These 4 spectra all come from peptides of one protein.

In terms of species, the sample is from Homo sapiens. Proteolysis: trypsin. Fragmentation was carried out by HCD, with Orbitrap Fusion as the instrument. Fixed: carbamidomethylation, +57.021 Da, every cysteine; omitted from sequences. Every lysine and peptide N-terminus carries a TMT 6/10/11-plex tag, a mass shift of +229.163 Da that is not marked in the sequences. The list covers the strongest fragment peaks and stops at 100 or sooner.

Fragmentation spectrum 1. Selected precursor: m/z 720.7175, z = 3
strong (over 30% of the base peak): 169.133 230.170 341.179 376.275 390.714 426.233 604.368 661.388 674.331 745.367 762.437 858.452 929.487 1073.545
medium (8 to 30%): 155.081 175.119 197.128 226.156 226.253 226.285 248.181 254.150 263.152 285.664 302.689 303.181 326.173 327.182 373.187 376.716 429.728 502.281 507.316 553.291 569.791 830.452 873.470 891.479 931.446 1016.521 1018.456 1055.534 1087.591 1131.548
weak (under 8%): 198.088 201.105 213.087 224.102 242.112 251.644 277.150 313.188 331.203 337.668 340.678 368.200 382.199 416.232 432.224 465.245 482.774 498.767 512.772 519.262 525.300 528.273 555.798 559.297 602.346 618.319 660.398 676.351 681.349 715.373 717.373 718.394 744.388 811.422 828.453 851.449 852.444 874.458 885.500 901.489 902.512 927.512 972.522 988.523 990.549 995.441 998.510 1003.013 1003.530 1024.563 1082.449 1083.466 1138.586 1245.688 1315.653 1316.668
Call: SGQGDALASGPVETGPMK, firm, 99%
Peak labels: 376.28: y1; 507.32: y2; 604.37: y3; 302.69: y3 2+; 661.39: y4; 762.44: y5; 891.48: y6; 990.55: y7; 502.28: b3; 559.30: b4; 674.33: b5; 745.37: b6; 858.45: b7; 929.49: b8; 1016.52: b9; 1073.55: b10; 873.47: y6-H2O; 874.46: y6-NH3; 998.51: b9-H2O; 1055.53: b10-H2O; 717.37: a6; 830.45: a7; 901.49: a8; 988.52: a9; 155.08: int. GP; 169.13: int. PV-CO; 197.13: int. PV; 224.10: int. SGP-H2O; 242.11: int. SGP; 254.15: int. GPV; 326.17: int. PVE; 341.18: int. SGPV; 230.17: tag ion

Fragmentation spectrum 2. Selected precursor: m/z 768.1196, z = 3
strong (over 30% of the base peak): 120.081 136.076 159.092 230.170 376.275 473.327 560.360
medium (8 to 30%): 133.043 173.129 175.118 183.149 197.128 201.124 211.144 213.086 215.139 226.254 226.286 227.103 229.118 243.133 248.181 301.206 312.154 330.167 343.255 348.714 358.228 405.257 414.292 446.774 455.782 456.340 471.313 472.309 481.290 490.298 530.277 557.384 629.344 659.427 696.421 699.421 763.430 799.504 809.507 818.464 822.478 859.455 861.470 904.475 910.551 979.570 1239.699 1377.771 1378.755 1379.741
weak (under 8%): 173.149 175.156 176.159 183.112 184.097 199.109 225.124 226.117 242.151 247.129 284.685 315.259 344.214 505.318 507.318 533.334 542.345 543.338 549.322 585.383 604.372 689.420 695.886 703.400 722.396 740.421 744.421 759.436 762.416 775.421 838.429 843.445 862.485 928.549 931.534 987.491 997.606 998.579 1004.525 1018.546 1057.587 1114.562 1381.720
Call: QLPQLTSLELQYVSPK, firm, 99%
Peak labels: 376.28: y1; 473.33: y2; 560.36: y3; 659.43: y4; 358.23: b1; 471.31: b2; 696.42: b4; 809.51: b5; 910.55: b6; 542.35: y3-H2O; 543.34: y3-NH3; 979.57: b7-H2O; 312.15: int. SLE-H2O; 330.17: int. SLE; 136.08: Imm-Y; 230.17: tag ion

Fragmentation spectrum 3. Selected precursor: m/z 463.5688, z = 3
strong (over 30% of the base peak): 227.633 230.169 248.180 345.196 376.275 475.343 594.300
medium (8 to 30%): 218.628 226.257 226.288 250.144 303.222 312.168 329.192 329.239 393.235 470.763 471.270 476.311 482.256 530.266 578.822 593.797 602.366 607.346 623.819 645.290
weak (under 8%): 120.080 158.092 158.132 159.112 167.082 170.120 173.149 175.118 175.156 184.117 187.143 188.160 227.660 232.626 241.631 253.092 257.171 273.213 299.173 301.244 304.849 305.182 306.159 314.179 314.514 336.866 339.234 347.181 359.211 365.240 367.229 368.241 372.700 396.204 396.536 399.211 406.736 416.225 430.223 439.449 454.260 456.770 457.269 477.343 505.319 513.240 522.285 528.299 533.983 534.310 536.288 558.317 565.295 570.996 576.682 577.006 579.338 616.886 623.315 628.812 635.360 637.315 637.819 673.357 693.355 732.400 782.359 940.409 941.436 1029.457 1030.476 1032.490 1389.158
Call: VFMHDNSPGR, firm, 99%
Peak labels: 175.12: y1; 329.19: y3; 416.23: y4; 530.27: y5; 645.29: y6; 782.36: y7; 329.24: b1; 476.31: b2; 607.35: b3; 372.70: b4 2+; 430.22: b5 2+; 158.09: y1-NH3; 312.17: y3-NH3; 513.24: y5-NH3; 301.24: a1; 120.08: Imm-F; 230.17: tag ion

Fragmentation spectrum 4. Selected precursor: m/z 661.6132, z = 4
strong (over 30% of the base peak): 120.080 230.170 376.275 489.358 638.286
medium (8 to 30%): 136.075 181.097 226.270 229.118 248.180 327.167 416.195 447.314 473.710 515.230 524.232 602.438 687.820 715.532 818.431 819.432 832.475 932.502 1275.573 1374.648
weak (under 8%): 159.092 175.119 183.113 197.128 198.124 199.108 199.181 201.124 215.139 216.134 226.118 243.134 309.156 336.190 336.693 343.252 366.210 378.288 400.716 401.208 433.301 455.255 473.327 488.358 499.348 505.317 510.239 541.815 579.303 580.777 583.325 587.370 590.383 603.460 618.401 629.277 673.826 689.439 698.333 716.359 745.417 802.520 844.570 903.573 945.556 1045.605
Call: DFSHDDTLDVPTQVELLIK, firm, 99%
Peak labels: 376.28: y1; 489.36: y2; 602.44: y3; 715.53: y4; 844.57: y5; 579.30: b3; 716.36: b4; 416.20: b5 2+; 473.71: b6 2+; 524.23: b7 2+; 580.78: b8 2+; 1275.57: b9; 638.29: b9 2+; 1374.65: b10; 687.82: b10 2+; 698.33: b4-H2O; 515.23: b7-H2O 2+; 629.28: b9-H2O 2+; 181.10: int. PT-H2O; 197.13: int. VP; 199.11: int. PT; 201.12: int. LD-CO; 215.14: int. TL; 229.12: int. LD; 243.13: int. EL; 309.16: int. PTQ-H2O; 327.17: int. PTQ; 120.08: Imm-F; 230.17: tag ion

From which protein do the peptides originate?
Serine/threonine-protein kinase mTOR (MTOR, P42345).